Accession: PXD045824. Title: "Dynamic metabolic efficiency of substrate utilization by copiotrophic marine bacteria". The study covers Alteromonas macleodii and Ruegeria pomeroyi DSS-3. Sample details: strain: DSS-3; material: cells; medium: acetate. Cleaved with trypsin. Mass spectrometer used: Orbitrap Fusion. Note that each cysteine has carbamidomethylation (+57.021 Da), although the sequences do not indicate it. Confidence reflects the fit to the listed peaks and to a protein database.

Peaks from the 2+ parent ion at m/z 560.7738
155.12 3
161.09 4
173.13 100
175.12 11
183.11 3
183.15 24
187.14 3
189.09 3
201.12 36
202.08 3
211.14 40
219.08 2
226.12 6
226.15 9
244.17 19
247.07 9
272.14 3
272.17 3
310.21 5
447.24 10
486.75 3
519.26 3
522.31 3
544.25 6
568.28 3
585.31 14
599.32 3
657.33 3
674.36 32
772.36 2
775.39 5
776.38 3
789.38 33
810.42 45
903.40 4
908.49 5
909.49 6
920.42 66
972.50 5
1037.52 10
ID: TVMDINGTNR [99%]
Molecular formula: C44H77N15O17S | Calculated mass: 1119.5343 Da | Mass error: -1.1 ppm | Cleavages seen: 4 of 9 | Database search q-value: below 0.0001 | Source protein: Ornithine cyclodeaminase/mu-crystallin family protein (SPO3832, Q5LLT9) | Protein positions: 40-49 | Order taken from the database: T1-V2, I5-N9
Annotated peaks: y1+ at 175.12 | y6+ at 674.36 | y7+ at 789.38 | y8+ at 920.42 | b2+ at 201.12 | y5-NH3+ at 544.25 | y6-NH3+ at 657.33 | y7-NH3+ at 772.36 | y8-NH3+ at 903.40 | b2-H2O+ at 183.11 | a2+ at 173.13 | internal MD-CO at 219.08 | internal MD at 247.07
Probably mixed in: PLVPQPQNAR (2+), giving b2+ at 211.14 | b3+ at 310.21 | y5+ at 585.31 | y7+ at 810.42 | y8+ at 909.49